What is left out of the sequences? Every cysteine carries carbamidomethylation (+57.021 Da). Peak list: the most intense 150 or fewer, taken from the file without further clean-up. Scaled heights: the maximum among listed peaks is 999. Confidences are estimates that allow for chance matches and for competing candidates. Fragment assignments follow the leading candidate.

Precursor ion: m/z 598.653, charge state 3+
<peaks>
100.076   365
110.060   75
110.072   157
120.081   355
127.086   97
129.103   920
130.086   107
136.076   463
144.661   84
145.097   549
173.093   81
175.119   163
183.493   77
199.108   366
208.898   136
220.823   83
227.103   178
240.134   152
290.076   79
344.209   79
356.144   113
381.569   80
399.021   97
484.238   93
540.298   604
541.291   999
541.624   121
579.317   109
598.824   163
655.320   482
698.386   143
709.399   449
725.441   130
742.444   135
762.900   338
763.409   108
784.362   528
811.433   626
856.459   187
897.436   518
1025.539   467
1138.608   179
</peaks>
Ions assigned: 541.29 y13^3+, 811.43 y13^2+, 540.30 y4, 145.10 a2, 784.36 y6, 897.44 y7, 655.32 y5, 1025.54 y8, 199.11 internal TP, 120.08 Imm-F, 762.90 y12^2+, 227.10 internal PE, 175.12 y1, 698.39 y11^2+, 541.62 y13^3+ M+1, 356.14 internal PEE, 763.41 y12^2+ M+1, 484.24 internal PEEK, 173.09 b2
Putative IDs:
  ATPEEKLKLEDFFAR (prob. 0.99)
Mods: none; Calculated monoisotopic mass: 1792.9359 Da; Matched intensity: 61%; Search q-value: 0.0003; Protein: Glucose-6-phosphate 1-dehydrogenase (G6PD, P11413); Position in protein: 90-104; Observed mass: 1792.937 Da; Order not shown by the fragments: A1-T2, E5-L7, F12-A14

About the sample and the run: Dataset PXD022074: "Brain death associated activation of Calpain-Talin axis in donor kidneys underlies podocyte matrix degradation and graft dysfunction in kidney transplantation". Biological source: Homo sapiens. Sample details: run type: fraction series; material: kidney cortex biopsy, pooled; fraction: gel slice 12. Enzyme used for proteolysis: trypsin. Spectra were acquired on Q Exactive HF.